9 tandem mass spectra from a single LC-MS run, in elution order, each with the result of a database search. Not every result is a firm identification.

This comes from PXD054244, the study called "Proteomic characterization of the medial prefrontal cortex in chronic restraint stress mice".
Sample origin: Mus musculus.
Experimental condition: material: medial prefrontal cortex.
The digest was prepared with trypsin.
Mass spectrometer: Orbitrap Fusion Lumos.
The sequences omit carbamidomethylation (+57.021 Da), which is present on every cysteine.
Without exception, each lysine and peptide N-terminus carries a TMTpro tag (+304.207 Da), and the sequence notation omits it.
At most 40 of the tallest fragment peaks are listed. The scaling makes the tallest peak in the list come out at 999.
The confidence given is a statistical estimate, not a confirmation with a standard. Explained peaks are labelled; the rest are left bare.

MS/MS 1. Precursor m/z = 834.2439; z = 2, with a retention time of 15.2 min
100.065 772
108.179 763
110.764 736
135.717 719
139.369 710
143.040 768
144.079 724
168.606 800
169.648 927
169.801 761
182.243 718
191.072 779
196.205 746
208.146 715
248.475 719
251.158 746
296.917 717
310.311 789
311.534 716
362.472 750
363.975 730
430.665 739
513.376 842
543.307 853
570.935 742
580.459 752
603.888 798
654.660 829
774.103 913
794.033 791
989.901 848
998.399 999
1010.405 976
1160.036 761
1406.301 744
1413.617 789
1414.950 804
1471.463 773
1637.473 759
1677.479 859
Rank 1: not identified

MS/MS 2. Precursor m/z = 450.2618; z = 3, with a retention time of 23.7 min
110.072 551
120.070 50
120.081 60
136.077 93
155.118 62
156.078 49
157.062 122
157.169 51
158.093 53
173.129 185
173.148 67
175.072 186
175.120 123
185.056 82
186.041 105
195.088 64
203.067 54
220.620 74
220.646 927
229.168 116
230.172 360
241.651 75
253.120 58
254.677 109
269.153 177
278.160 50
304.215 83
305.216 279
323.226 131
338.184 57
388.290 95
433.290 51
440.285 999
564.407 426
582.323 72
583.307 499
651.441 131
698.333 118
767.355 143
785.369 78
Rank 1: unassigned

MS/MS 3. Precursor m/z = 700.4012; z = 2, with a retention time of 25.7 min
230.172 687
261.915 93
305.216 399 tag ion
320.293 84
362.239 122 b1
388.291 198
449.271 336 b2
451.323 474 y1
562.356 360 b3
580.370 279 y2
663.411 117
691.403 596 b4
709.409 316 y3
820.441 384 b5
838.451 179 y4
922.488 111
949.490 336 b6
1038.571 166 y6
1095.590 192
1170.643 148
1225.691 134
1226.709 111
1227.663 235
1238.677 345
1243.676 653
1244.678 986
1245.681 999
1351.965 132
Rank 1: GSLEEEK [high]
Modified residues: only the fixed ones
Intensity explained: 43%
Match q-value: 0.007
Taxon: Mus musculus

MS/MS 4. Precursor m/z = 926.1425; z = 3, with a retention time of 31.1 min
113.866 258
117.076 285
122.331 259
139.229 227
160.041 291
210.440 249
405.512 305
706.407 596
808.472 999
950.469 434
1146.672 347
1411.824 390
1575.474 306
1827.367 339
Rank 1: unknown

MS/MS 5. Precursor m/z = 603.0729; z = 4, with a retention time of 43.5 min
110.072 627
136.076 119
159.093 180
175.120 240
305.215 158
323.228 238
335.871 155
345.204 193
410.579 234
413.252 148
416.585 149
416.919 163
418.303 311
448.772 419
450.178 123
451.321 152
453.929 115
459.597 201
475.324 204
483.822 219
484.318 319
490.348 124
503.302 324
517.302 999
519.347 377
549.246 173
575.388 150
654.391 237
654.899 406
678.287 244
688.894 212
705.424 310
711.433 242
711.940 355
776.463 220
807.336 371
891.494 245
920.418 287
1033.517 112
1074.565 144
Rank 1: none found

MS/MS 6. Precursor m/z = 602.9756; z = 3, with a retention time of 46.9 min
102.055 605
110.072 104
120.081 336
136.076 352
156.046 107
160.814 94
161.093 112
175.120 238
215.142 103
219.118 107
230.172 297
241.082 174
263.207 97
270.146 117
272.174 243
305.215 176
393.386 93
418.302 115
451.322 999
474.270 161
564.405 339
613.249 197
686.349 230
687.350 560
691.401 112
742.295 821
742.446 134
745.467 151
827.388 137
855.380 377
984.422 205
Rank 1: unknown

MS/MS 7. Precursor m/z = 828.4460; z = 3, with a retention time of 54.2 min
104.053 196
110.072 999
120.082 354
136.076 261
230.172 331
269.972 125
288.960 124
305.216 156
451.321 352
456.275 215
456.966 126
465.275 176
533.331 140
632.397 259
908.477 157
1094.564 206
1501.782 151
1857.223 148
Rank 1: unassigned

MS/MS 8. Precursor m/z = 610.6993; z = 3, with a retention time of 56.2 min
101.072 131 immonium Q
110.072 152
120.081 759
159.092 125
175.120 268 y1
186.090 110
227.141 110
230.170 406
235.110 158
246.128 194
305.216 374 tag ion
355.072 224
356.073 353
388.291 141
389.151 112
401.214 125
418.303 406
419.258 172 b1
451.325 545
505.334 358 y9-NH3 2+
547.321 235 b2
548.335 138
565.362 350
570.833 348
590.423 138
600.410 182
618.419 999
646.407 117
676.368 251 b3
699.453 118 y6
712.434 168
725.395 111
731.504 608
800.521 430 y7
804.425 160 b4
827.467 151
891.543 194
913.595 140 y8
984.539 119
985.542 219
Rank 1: NQEQLLTLANILR [high]
Modified residues: only the fixed ones
Intensity explained: 25%
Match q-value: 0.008
Taxon: Mus musculus

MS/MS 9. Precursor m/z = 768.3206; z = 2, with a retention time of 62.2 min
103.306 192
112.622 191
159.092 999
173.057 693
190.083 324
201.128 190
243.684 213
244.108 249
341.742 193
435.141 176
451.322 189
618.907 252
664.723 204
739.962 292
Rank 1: no reliable match